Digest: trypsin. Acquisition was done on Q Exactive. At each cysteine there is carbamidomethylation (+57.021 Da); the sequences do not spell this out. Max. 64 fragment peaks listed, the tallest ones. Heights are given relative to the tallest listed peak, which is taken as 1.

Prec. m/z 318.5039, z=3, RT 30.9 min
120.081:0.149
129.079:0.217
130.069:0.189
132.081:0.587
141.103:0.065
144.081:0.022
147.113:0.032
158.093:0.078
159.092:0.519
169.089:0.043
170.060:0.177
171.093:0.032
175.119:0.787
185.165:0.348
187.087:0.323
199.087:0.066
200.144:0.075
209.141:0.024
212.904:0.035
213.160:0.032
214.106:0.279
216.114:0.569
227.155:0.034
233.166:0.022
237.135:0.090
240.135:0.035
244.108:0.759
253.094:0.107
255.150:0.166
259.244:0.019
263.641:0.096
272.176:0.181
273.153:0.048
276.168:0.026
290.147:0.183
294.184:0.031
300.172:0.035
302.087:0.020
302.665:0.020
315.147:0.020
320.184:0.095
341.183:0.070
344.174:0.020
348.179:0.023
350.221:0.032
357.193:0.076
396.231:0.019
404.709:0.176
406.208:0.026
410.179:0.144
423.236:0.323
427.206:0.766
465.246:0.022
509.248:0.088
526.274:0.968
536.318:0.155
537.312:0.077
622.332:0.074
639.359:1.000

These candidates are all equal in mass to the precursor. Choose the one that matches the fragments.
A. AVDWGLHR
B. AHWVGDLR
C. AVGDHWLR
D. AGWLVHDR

(D)
Compare the matched b and y ions: 1 for A, 1 for B, 1 for C and 9 for D.

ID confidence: 0.99
Annotation: 639.359 = y5 | 526.274 = y4 | 175.119 = y1 | 427.206 = y3 | 244.108 = internal GW | 216.114 = internal GW-CO | 159.092 = imm W | 185.165 = internal LV-CO | 214.106 = y3++ | 290.147 = y2 | 272.176 = internal WL-CO | 404.709 = y6-NH3++ | 410.179 = y3-NH3 | 253.094 = internal HD | 263.641 = y4++ | 320.184 = y5++ | 237.135 = internal VH | 509.248 = y4-NH3 | 158.093 = y1-NH3 | 357.193 = internal GWL | 622.332 = y5-NH3 | 300.172 = internal WL | 213.160 = internal LV | 350.221 = internal LVH | 209.141 = internal VH-CO | 465.246 = internal LVHD | 315.147 = b3